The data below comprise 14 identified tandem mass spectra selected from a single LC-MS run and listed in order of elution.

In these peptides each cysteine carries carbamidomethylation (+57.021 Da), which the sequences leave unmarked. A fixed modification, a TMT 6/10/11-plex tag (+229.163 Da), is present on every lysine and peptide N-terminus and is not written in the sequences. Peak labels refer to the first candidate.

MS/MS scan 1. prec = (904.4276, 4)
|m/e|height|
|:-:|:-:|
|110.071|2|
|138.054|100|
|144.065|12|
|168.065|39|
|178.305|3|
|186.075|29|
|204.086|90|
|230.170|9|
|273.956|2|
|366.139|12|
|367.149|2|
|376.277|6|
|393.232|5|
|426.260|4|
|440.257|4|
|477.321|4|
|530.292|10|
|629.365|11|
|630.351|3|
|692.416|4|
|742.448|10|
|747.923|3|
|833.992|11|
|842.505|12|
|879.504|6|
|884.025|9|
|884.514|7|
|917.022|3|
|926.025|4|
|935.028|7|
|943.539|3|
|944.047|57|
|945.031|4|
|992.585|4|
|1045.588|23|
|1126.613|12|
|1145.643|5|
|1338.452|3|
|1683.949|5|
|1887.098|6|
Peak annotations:
138.054,ox HexNAc fragment
204.086,ox HexNAc
944.047,Y1^2+
168.065,ox HexNAc-2H2O
186.075,ox HexNAc-H2O
1045.588,Y2^2+
842.505,Y0^2+
144.065,ox HexNAc fragment
366.139,ox HexHexNAc
1126.613,Y3^2+
629.365,b3
742.448,b4
530.292,b2
230.170,tag ion
1887.098,Y1
879.504,b5
376.277,y1
393.232,b1
692.416,y4
440.257,b5^2+
477.321,y2
992.585,b6
110.071,imm. H
Leading candidate: YHVLHINTTK, glycosylated (about 1931 Da of glycan, composition uncertain) [probable, 90%]

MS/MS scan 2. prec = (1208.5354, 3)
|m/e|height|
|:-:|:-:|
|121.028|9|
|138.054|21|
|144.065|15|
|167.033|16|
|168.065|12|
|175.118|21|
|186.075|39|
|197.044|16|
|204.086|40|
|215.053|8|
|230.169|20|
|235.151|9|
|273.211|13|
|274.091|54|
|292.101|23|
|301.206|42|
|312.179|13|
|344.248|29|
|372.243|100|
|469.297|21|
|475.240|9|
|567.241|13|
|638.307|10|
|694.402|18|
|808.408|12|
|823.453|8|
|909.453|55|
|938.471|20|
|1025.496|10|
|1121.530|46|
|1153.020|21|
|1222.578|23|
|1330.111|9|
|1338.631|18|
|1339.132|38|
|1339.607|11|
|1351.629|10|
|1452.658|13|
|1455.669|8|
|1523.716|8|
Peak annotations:
372.243,b2
909.453,y7
274.091,ox NeuAc-H2O
1121.530,y9
301.206,b1
204.086,ox HexNAc
186.075,ox HexNAc-H2O
1339.132,Y0^2+ isotope
344.248,a2
292.101,ox NeuAc
1222.578,y10
1153.020,y20^2+
469.297,b3
175.118,y1
138.054,ox HexNAc fragment
938.471,b7
230.169,tag ion
694.402,b5
1338.631,Y0^2+
144.065,ox HexNAc fragment
273.211,a1
1452.658,y12
567.241,int PPQED
312.179,y2
808.408,y6
168.065,ox HexNAc-2H2O
1025.496,b8
638.307,y4
1351.629,y11
475.240,y3
1523.716,y13
823.453,b6
Leading candidate: AAPPQEDSQATETPDTGLYYHR, carrying O-linked sugar of composition HexNAc1Hex1NeuAc2 (+947.323 Da) at an undetermined site [probable, 90%]

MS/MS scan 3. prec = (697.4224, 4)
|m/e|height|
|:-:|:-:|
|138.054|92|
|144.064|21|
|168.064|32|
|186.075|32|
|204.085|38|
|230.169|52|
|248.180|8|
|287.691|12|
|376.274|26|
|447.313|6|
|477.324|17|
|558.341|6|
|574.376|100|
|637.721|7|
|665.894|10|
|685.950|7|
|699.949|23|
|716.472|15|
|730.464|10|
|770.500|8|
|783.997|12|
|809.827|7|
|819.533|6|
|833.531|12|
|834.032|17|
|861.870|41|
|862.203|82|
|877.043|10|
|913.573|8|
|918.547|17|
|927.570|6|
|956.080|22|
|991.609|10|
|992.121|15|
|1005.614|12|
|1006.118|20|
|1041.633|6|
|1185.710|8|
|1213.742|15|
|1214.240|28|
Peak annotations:
574.376,y3
138.054,ox HexNAc fragment
862.203,Y0^3+ isotope
230.169,tag ion
861.870,Y0^3+
204.085,ox HexNAc
168.064,ox HexNAc-2H2O
186.075,ox HexNAc-H2O
376.274,y1
699.949,b6^2+
956.080,b12^2+
144.064,ox HexNAc fragment
1006.118,b13^2+ isotope
477.324,y2
918.547,y7
834.032,b9^2+ isotope
716.472,b2
833.531,b9^2+
783.997,b8^2+
1005.614,b13^2+
287.691,y3^2+
877.043,b10^2+
730.464,y5
1185.710,y10
637.721,b12^3+
927.570,b11^2+
1041.633,b5
Leading candidate: EKPVEKPAVSTGVPTK plus O-linked sugar of composition HexNAc1 (+203.079 Da), site not determined [probable, 90%]

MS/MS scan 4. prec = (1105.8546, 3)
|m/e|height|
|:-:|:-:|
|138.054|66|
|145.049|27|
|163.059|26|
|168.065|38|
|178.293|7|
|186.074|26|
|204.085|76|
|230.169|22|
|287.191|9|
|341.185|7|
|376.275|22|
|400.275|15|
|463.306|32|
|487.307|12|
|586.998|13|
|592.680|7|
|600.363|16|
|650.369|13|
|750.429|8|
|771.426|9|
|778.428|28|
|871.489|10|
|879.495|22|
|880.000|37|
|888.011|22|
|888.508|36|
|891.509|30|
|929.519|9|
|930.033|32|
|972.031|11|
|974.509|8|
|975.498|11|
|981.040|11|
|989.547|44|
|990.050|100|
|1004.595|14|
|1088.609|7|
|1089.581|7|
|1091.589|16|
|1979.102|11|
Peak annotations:
990.050,Y1^2+ isotope
204.085,ox HexNAc
138.054,ox HexNAc fragment
989.547,Y1^2+
168.065,ox HexNAc-2H2O
888.508,Y0^2+ isotope
463.306,y2
891.509,b6
778.428,b5
186.074,ox HexNAc-H2O
888.011,Y0^2+
230.169,tag ion
376.275,y1
600.363,y3
400.275,b2
1004.595,b7
650.369,b4
487.307,b3
771.426,y5
287.191,b1
750.429,a5
Leading candidate: GISYQLIGN(HexNAc2Hex7)HSK [probable, 90%]
Chemical formula: C132[13C]8H229N21[15N]2O67 | Order not shown by the fragments: G8-N9

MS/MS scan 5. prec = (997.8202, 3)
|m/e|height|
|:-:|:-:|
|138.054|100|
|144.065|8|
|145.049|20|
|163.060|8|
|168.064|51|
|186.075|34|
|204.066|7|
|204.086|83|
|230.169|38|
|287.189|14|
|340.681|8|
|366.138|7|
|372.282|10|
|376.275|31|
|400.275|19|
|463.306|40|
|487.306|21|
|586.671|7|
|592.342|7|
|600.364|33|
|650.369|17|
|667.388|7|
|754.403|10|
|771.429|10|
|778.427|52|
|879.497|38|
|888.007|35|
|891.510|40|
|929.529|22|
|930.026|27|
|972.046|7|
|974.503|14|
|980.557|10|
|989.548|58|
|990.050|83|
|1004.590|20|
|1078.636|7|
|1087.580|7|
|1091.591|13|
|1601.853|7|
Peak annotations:
138.054,ox HexNAc fragment
204.086,ox HexNAc
990.050,Y1^2+ isotope
989.548,Y1^2+
778.427,b5
168.064,ox HexNAc-2H2O
463.306,y2
891.510,b6
230.169,tag ion
888.007,Y0^2+
186.075,ox HexNAc-H2O
600.364,y3
376.275,y1
487.306,b3
1004.590,b7
400.275,b2
650.369,b4
287.189,b1
771.429,y5
754.403,y5-NH3
372.282,a2
144.065,ox HexNAc fragment
592.342,Y0^3+
366.138,ox HexHexNAc
Leading candidate: GISYQLIGN(HexNAc2Hex5)HSK [probable, 90%]
Chemical formula: C120[13C]8H209N21[15N]2O57 | Order not shown by the fragments: G8-N9

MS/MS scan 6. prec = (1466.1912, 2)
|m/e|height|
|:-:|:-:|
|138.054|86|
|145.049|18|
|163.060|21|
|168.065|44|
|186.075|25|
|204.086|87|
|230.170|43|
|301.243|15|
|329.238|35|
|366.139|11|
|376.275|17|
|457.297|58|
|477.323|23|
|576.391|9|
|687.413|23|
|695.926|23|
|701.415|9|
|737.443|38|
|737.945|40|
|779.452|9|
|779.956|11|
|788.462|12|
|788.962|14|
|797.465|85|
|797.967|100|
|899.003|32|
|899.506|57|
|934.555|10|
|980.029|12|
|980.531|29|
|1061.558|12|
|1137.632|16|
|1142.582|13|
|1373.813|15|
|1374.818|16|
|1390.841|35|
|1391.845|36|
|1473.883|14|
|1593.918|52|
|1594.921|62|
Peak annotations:
204.086,ox HexNAc
138.054,ox HexNAc fragment
1594.921,Y1 isotope
457.297,b2
899.506,Y2^2+ isotope
1593.918,Y1
168.065,ox HexNAc-2H2O
230.170,tag ion
1391.845,Y0 isotope
1390.841,Y0
329.238,b1
899.003,Y2^2+
186.075,ox HexNAc-H2O
695.926,Y0^2+
477.323,y2
376.275,y1
301.243,a1
980.029,Y3^2+
366.139,ox HexHexNAc
934.555,y6
701.415,b4
576.391,y3
Leading candidate: VQPFN(HexNAc2Hex7)VTK [probable, 90%]
Chemical formula: C117[13C]8H205N15[15N]2O61 | Order not shown by the fragments: P3-F4

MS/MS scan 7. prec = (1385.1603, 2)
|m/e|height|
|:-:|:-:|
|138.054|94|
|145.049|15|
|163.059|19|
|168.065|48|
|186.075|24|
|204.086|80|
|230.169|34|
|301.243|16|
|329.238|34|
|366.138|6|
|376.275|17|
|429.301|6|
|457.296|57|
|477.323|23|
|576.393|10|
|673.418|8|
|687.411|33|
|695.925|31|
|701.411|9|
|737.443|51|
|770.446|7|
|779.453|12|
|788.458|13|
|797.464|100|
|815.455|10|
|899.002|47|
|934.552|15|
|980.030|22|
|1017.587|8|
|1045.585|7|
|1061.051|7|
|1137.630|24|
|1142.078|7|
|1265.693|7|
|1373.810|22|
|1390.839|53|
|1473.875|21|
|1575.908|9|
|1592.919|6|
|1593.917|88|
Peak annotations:
138.054,ox HexNAc fragment
1593.917,Y1
204.086,ox HexNAc
457.296,b2
1390.839,Y0
168.065,ox HexNAc-2H2O
899.002,Y2^2+
230.169,tag ion
329.238,b1
695.925,Y0^2+
186.075,ox HexNAc-H2O
477.323,y2
980.030,Y3^2+
376.275,y1
301.243,a1
934.552,y6
576.393,y3
815.455,b5
701.411,b4
673.418,a4
1142.078,Y5^2+
1045.585,y7-NH3
1061.051,Y4^2+
366.138,ox HexHexNAc
429.301,a2
Leading candidate: VQPFN(HexNAc2Hex6)VTK [probable, 90%]
Chemical formula: C111[13C]8H195N15[15N]2O56 | Order not shown by the fragments: P3-F4

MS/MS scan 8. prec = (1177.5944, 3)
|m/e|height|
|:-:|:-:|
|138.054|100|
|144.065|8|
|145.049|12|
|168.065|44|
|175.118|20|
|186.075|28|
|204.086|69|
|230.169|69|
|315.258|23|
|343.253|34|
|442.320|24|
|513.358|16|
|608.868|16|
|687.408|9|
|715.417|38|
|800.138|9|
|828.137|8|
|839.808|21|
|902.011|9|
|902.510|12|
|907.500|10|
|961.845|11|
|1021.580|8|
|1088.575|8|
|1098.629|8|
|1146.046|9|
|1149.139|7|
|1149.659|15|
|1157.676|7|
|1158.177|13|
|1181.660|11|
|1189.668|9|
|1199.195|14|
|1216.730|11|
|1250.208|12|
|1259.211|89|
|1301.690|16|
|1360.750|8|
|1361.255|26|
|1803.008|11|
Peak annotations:
138.054,ox HexNAc fragment
1259.211,Y1^2+
230.169,tag ion
204.086,ox HexNAc
168.065,ox HexNAc-2H2O
715.417,b5
343.253,b1
186.075,ox HexNAc-H2O
1361.255,Y2^2+ isotope
442.320,b2
315.258,a1
839.808,Y1^3+
175.118,y1
513.358,b3
608.868,b8^2+
1158.177,Y0^2+ isotope
1216.730,b8
907.500,Y2^3+
687.408,y6
1360.750,Y2^2+
144.065,ox HexNAc fragment
1098.629,y10
1157.676,Y0^2+
Leading candidate: IVASDSGKPSLN(HexNAc2Hex5)QTALVR [probable, 90%]
Chemical formula: C141[13C]8H254N28[15N]2O66 | Order not shown by the fragments: S4-D5, S6-K8, P9-N12, Q13-V17

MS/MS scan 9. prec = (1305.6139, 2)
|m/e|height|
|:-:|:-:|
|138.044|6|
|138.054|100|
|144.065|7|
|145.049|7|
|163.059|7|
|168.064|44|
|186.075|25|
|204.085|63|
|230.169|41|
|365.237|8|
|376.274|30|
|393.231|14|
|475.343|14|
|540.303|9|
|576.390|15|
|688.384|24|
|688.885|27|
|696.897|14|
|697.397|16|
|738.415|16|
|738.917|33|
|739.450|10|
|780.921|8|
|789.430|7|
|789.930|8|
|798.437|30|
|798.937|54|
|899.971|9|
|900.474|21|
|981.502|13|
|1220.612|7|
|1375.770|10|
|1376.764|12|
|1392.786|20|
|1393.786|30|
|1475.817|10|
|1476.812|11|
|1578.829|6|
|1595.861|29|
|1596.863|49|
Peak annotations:
138.054,ox HexNAc fragment
204.085,ox HexNAc
798.937,Y1^2+ isotope
1596.863,Y1 isotope
168.064,ox HexNAc-2H2O
230.169,tag ion
1393.786,Y0 isotope
798.437,Y1^2+
376.274,y1
1595.861,Y1
186.075,ox HexNAc-H2O
900.474,Y2^2+ isotope
1392.786,Y0
697.397,Y0^2+ isotope
576.390,y3
475.343,y2
696.897,Y0^2+
393.231,b1
739.450,y4
899.971,Y2^2+
540.303,b2
365.237,a1
144.065,ox HexNAc fragment
Leading candidate: YFN(HexNAc2Hex5)YTVK selected as M+1 [probable, 90%]
Chemical formula: C108[13C]8H179N13[15N]2O51 | Order not shown by the fragments: none

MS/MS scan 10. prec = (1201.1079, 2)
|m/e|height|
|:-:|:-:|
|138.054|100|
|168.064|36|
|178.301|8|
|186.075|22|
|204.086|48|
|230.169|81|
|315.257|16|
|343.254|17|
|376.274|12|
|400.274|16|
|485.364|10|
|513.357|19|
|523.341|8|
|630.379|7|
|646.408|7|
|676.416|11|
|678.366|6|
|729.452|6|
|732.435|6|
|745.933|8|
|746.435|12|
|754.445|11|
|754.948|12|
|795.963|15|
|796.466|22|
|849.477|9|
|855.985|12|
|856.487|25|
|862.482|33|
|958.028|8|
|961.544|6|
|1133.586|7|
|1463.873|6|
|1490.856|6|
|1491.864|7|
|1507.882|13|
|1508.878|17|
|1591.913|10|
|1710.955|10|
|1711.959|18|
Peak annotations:
138.054,ox HexNAc fragment
230.169,tag ion
204.086,ox HexNAc
168.064,ox HexNAc-2H2O
862.482,b6
856.487,Y1^2+ isotope
186.075,ox HexNAc-H2O
513.357,b3
1711.959,Y1 isotope
1508.878,Y0 isotope
343.254,b1
400.274,b2
315.257,a1
1507.882,Y0
376.274,y1
754.948,Y0^2+ isotope
855.985,Y1^2+
676.416,b4
754.445,Y0^2+
1710.955,Y1
485.364,a3
646.408,y4
961.544,b7
729.452,b5-H2O
Leading candidate: LGIYADVGN(HexNAc2Hex3)K selected as M+1 [probable, 90%]
Chemical formula: C97[13C]8H172N16[15N]2O44 | Order not shown by the fragments: A5-D6, G8-N9

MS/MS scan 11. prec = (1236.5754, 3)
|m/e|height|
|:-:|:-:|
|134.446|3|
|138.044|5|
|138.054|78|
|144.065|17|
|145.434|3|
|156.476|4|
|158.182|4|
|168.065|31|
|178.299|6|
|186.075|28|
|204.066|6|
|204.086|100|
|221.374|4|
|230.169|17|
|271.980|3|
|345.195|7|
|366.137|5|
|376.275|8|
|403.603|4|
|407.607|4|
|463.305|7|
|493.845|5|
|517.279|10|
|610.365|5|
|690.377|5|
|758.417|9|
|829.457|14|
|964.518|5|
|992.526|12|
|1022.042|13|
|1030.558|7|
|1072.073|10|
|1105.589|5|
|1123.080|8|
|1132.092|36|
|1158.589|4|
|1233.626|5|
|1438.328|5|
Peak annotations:
204.086,ox HexNAc
138.054,ox HexNAc fragment
1132.092,Y1^2+
168.065,ox HexNAc-2H2O
186.075,ox HexNAc-H2O
230.169,tag ion
144.065,ox HexNAc fragment
829.457,b6
992.526,b7
517.279,b3
758.417,b5
376.275,y1
463.305,y2
1030.558,Y0^2+
345.195,b1
1233.626,Y2^2+
366.137,ox HexHexNAc
964.518,a7
610.365,y3
1105.589,b8
Leading candidate: DATIQAYLSSGNFSK, glycosylated (about 1648 Da of glycan, composition uncertain) [probable, 90%]

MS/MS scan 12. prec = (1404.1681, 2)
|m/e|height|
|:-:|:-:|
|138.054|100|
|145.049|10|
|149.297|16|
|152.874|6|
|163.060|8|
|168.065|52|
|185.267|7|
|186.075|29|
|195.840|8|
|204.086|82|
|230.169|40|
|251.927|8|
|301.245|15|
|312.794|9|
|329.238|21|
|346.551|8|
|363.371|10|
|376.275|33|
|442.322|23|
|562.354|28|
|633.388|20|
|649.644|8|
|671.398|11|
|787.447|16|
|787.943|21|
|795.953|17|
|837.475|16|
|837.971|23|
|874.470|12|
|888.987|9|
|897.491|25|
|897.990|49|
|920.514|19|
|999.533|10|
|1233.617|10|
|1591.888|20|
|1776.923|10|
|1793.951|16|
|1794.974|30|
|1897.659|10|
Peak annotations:
138.054,ox HexNAc fragment
204.086,ox HexNAc
168.065,ox HexNAc-2H2O
897.990,Y1^2+ isotope
230.169,tag ion
376.275,y1
186.075,ox HexNAc-H2O
562.354,y2
897.491,Y1^2+
442.322,b2
329.238,b1
633.388,y3
920.514,y5
795.953,Y0^2+
301.245,a1
Leading candidate: VIN(HexNAc2Hex5)DTWAWK [probable, 90%]
Chemical formula: C116[13C]8H193N17[15N]2O53 | Order not shown by the fragments: N3-D4, T5-W6

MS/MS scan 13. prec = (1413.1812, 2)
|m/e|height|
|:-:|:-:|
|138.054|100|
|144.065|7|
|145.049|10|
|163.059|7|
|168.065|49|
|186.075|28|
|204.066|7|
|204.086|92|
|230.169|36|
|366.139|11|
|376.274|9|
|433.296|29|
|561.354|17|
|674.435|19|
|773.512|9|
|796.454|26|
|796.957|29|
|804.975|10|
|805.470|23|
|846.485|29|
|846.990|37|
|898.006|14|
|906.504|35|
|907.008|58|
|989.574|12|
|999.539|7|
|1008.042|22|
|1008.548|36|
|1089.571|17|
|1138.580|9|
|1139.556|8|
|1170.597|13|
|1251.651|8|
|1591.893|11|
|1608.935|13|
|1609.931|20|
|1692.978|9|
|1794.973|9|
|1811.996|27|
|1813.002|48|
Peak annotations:
138.054,ox HexNAc fragment
204.086,ox HexNAc
907.008,Y1^2+ isotope
168.065,ox HexNAc-2H2O
1813.002,Y1 isotope
230.169,tag ion
1008.548,Y2^2+ isotope
906.504,Y1^2+
433.296,y2
186.075,ox HexNAc-H2O
1811.996,Y1
1008.042,Y2^2+
1609.931,Y0 isotope
674.435,y4
561.354,y3
1608.935,Y0
989.574,y7
366.139,ox HexHexNAc
804.975,Y0^2+
376.274,y1
773.512,y5
144.065,ox HexNAc fragment
Leading candidate: YN(HexNAc2Hex5)LSEVLQGK [probable, 90%]
Chemical formula: C113[13C]8H199N17[15N]2O56 | Order not shown by the fragments: Y1-L3, S4-E5

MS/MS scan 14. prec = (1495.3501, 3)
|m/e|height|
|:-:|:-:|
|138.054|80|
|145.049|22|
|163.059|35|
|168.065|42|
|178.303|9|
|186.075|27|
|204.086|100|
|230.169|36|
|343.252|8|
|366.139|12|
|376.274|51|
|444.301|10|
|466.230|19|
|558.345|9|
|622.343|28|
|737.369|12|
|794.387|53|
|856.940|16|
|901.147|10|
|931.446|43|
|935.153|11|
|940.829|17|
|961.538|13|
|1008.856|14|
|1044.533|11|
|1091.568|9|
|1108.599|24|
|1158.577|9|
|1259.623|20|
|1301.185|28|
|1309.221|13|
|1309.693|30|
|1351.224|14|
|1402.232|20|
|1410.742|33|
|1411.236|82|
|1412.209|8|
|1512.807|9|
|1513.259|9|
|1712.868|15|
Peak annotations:
204.086,ox HexNAc
1411.236,Y1^2+ isotope
138.054,ox HexNAc fragment
794.387,y5
376.274,y1
931.446,y6
168.065,ox HexNAc-2H2O
230.169,tag ion
1410.742,Y1^2+
622.343,y3
186.075,ox HexNAc-H2O
1259.623,y9
466.230,y6^2+
940.829,Y1^3+
856.940,y14^2+
1712.868,y14
1309.221,Y0^2+
366.139,ox HexHexNAc
737.369,y4
1044.533,y7
444.301,b2
558.345,b3
1158.577,y8
343.252,b1
Leading candidate: LTN(HexNAc2Hex9)VTFPTGVVTNLHGDMDK selected as M+2 [probable, 90%]
Chemical formula: C180[13C]8H307N29[15N]2O90S | Order not shown by the fragments: V4-F6, P7-V11, M18-D19

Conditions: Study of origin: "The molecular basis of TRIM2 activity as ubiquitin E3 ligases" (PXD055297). Organisms in this study: Homo sapiens and Mus musculus. Sample conditions: method: TMT isobaric labelling, high pH reversed-phase fractionation, nanoLC-MS/MS DDA; fraction: fraction 3. The protein sample was treated with trypsin for digestion. Peptide fragmentation: HCD.